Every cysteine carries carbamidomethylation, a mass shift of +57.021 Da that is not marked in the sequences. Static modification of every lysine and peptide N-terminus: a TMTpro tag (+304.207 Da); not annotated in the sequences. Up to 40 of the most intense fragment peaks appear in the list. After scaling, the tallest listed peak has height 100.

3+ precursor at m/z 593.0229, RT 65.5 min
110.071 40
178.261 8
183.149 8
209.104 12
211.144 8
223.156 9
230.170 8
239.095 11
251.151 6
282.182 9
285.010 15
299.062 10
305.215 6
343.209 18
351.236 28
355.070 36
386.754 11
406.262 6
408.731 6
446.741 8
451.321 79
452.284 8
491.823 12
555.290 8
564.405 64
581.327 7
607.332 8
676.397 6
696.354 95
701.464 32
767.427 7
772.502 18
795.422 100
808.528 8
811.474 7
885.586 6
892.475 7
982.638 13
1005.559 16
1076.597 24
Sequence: FEDVPIAHIK [confident, 99%]
Monoisotopic mass: 1776.0431 Da
Precursor mass error: +2.1 ppm
Bonds covered: 9 of 9
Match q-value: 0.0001
Protein's organism: Mus musculus
Residues the ladder does not order: none
Peaks accounted for: 110.071 is H immonium, 183.149 is internal PI-CO, 209.104 is internal AH, 211.144 is internal PI, 223.156 is internal HI-CO, 251.151 is internal HI, 282.182 is internal PIA, 305.215 is intact tag, 351.236 is y3 2+, 386.754 is y4 2+, 451.321 is y1, 452.284 is b1, 491.823 is y6 2+, 564.405 is y2, 581.327 is b2, 607.332 is b8 2+, 696.354 is b3, 701.464 is y3, 767.427 is a4, 772.502 is y4, 795.422 is b4, 885.586 is y5, 892.475 is b5, 982.638 is y6, 1005.559 is b6, 1076.597 is b7

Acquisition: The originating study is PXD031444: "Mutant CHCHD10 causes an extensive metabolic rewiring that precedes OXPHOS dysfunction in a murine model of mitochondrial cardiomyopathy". In terms of species, the sample is from Mus musculus. Experimental condition: material: heart. Protein digestion was performed with trypsin. For these measurements the instrument was Orbitrap Fusion Lumos and fragmentation was done by HCD.